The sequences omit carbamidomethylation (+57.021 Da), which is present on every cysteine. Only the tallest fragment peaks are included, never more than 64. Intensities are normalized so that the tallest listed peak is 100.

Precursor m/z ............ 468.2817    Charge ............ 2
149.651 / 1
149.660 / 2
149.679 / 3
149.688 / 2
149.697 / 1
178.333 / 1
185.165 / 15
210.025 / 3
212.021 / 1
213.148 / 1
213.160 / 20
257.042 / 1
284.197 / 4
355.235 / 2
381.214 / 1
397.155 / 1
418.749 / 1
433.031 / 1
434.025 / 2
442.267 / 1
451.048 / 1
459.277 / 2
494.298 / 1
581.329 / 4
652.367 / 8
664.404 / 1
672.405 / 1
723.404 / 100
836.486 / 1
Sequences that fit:
- VIAASLFSK, almost certain, 99%
Modified residues: none; Elemental formula: C44H74N10O12; Precursor mass error: +0.1 ppm; Measured neutral mass: 934.549 Da; Order taken from the database: F7-K9
Fragment assignments:
381.214	y3+
494.298	y4+
581.329	y5+
652.367	y6+
723.404	y7+
836.486	y8+
418.749	y8++
213.160	b2+
284.197	b3+
355.235	b4+
442.267	b5+
185.165	a2+
459.277	parent-H2O++

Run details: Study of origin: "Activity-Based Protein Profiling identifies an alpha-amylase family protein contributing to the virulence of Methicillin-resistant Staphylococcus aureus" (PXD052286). The sample is from Staphylococcus aureus. Conditions of this sample: strain: USA300 JE2; material: cells; medium: tryptic soy agar with 100 mM MgCl2; time: 24 h growth; extract: streptavidin enrichment of probe-labelled proteins. Peptides were produced with trypsin as the protease. The instrument was LTQ Orbitrap, and the fragmentation method was CID.